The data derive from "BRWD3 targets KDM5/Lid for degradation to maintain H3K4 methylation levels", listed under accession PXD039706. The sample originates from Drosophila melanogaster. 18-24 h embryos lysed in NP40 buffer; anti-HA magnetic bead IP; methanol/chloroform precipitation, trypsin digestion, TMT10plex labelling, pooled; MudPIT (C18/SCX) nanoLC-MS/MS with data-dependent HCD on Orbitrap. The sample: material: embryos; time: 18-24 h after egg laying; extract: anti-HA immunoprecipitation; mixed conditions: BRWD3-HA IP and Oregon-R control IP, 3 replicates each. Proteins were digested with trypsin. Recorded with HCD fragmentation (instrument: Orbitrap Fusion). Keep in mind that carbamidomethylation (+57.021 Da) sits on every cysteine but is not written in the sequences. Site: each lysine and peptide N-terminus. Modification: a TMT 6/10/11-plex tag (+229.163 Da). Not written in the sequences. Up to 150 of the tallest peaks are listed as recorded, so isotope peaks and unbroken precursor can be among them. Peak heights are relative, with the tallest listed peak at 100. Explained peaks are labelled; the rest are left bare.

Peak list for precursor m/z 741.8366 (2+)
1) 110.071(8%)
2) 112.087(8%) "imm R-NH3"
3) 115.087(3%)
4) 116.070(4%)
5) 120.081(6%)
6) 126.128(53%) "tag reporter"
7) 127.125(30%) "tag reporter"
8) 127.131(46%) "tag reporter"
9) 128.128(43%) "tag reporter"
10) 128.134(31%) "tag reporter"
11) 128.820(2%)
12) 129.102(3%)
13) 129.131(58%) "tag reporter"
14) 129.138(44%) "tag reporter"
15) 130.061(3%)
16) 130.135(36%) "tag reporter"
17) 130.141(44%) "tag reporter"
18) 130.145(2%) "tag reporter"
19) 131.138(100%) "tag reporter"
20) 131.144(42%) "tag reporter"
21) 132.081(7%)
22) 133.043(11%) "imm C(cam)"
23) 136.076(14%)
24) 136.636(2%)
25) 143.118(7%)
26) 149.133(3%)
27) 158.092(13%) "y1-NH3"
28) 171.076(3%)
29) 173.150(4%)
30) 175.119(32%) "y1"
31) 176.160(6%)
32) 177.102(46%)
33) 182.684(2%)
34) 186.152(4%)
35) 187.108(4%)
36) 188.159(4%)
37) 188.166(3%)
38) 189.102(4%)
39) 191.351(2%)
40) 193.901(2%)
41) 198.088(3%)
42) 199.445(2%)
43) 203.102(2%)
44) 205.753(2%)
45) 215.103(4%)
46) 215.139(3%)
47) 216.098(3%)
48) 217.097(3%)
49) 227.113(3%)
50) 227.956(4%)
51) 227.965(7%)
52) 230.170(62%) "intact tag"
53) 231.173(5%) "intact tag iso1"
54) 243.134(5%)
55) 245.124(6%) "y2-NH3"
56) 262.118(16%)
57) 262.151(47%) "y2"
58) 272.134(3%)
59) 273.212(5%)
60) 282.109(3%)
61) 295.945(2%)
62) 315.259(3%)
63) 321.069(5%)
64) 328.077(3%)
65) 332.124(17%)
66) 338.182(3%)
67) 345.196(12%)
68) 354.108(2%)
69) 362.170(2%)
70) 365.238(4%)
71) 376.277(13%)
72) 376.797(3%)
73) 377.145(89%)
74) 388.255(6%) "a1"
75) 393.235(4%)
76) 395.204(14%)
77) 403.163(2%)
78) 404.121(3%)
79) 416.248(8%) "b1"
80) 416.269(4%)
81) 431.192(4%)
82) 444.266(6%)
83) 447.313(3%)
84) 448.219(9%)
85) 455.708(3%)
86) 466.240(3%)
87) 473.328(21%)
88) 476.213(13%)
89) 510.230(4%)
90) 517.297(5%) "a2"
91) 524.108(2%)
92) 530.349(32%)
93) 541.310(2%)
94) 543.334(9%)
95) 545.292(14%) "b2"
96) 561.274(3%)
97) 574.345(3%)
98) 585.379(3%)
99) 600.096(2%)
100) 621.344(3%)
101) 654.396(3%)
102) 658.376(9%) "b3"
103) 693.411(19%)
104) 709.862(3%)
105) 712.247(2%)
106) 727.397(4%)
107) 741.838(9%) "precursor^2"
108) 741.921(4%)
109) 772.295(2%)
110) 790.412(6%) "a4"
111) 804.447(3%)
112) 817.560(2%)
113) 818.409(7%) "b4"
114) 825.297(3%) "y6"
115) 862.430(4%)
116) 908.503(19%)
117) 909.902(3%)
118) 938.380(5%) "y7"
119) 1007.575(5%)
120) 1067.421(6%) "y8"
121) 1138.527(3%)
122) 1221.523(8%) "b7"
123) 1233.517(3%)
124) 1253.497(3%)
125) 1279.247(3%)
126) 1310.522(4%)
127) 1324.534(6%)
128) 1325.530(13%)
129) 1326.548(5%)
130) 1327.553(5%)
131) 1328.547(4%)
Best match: WELCCQDSR (confident)
PTMs: only the fixed ones
Molecular formula: C58[13C]4H96N17[15N]O20S2
Calculated monoisotopic mass: 1481.6594 Da
Protein match: E3 ubiquitin-protein ligase CHIP (STUB1, Q9XYW6)
Position in protein: 64-72
Species: Drosophila melanogaster
Stretches of unproven order: C5-D7